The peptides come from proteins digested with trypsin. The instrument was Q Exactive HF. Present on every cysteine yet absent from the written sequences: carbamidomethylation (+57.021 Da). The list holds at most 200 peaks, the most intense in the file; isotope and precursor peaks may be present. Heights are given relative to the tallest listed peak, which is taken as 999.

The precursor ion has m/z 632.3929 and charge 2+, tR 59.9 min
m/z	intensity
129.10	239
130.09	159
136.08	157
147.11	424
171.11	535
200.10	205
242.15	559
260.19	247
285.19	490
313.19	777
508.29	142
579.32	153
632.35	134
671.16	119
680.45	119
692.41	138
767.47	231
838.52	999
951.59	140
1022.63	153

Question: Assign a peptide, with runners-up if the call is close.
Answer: IGAAIASHALVLK - 99%

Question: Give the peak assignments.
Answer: 147.11 is y1; 260.19 is y2; 680.45 is y6; 767.47 is y7; 838.52 is y8; 951.59 is y9; 1022.63 is y10; 171.11 is b2; 242.15 is b3; 313.19 is b4; 129.10 is y1-18; 130.09 is y1-17; 285.19 is a4; 200.10 is int GAA

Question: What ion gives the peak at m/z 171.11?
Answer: It is b2 at m/z 171.11: the first 2 residues (IG), charge 1+.

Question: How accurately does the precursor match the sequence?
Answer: The computed m/z is 632.3928; the error is therefore +0.2 ppm.